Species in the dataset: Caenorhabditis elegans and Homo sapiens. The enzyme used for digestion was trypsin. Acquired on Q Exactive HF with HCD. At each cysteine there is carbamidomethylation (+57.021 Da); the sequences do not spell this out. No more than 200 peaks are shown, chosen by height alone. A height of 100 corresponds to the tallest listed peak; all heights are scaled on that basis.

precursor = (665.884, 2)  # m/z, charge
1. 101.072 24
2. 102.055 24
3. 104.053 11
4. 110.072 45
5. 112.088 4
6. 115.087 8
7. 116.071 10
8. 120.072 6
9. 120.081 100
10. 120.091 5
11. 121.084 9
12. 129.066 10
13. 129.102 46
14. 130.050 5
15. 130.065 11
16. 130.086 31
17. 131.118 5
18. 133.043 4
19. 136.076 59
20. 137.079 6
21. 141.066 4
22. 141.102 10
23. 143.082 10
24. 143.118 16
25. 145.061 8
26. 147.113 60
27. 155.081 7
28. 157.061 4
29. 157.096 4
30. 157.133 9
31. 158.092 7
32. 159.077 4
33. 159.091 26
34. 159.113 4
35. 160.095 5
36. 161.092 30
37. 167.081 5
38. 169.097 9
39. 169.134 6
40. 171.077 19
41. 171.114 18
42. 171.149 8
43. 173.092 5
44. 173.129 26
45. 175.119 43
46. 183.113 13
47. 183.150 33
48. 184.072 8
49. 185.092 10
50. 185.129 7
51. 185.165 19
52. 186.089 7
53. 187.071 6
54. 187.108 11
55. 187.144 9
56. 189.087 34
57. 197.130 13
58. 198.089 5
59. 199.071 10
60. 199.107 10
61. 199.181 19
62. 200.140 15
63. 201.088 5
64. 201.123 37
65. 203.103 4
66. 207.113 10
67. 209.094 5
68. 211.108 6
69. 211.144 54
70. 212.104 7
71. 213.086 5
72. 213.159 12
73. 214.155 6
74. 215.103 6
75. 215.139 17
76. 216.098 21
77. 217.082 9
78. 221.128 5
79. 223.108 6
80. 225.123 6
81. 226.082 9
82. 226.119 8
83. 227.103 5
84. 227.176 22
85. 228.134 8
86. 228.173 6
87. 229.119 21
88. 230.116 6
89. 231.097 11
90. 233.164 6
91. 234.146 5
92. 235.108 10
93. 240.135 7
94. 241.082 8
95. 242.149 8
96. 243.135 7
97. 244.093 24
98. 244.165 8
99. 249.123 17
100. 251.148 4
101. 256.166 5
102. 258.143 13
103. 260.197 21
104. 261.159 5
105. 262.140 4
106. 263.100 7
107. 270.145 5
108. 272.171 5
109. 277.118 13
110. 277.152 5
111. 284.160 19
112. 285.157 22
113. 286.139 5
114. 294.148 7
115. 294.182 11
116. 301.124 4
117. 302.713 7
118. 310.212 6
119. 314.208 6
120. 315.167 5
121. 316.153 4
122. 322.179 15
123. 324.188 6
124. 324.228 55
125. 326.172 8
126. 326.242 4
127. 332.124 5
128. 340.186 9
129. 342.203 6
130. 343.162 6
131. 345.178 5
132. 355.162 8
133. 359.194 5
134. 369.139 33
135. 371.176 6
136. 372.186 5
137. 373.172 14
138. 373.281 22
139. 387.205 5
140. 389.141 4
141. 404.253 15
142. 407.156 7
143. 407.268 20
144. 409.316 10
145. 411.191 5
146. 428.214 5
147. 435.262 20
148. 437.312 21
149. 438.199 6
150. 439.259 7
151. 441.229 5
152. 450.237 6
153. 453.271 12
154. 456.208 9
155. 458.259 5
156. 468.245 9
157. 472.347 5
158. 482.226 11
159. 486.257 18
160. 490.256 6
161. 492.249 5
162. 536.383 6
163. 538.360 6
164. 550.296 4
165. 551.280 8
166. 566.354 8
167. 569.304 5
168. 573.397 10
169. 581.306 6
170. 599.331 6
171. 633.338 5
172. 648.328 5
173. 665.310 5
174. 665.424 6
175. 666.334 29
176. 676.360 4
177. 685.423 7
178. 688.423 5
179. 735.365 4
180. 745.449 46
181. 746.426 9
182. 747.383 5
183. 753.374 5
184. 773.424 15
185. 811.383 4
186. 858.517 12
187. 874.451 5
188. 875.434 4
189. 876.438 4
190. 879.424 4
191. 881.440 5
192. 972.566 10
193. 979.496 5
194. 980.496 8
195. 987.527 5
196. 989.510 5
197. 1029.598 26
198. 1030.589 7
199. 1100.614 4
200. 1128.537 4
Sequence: TSLGNIGDTVLIK
Confidence: confident, 99%
Mods: none | Formula: C58H103N15O20 | Intensity explained: 17% | Protein match: Small ribosomal subunit protein uS17m (mrps-17, Q11189) | Protein's organism: Caenorhabditis elegans | Precursor neutral mass: 1329.753 Da
Fragment annotation:
y1-H2O	129.102
y1-NH3	130.086
y1	147.113
a2	161.092
b2-H2O	171.077
b2	189.087
y2	260.197
b3-H2O	284.160
b4	359.194
y3	373.281
b5-NH3	456.208
y4	472.347
y5	573.397
y6	688.423
y7	745.449
y9	972.566
y10	1029.598